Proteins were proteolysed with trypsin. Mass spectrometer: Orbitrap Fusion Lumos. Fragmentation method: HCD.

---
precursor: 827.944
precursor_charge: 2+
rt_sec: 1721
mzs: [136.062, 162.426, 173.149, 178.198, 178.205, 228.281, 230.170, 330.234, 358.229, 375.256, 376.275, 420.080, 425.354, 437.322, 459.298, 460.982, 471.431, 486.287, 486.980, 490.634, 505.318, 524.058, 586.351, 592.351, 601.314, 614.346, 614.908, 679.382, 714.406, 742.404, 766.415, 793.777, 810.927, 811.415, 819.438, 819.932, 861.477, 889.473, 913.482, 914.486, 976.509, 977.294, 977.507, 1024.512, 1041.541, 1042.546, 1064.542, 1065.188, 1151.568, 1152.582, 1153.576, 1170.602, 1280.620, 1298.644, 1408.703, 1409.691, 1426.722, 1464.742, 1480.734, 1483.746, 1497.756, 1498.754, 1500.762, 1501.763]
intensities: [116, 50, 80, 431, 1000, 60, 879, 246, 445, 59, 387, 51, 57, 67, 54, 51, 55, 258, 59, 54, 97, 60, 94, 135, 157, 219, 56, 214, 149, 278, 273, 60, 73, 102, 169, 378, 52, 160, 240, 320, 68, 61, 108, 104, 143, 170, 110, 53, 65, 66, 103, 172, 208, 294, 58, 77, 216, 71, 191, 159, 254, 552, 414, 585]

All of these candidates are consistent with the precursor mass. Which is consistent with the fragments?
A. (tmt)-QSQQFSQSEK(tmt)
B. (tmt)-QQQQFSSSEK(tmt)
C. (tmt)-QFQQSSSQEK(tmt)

Option B: (tmt)-QQQQFSSSEK(tmt). Matched ions (b and y): 4 for A, 13 for B and 3 for C.

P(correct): 99%
Annotated peaks: 230.170 (tag ion), 330.234 (a1), 358.229 (b1), 376.275 (y1), 486.287 (b2), 505.318 (y2), 586.351 (a3), 592.351 (y3), 614.346 (b3), 679.382 (y4), 714.406 (a4), 742.404 (b4), 766.415 (y5), 819.438 (precursor-NH3²⁺), 861.477 (a5), 889.473 (b5), 913.482 (y6), 976.509 (b6), 1024.512 (y7-NH3), 1041.541 (y7), 1042.546 (y7 13C), 1152.582 (y8-NH3), 1280.620 (y9-NH3)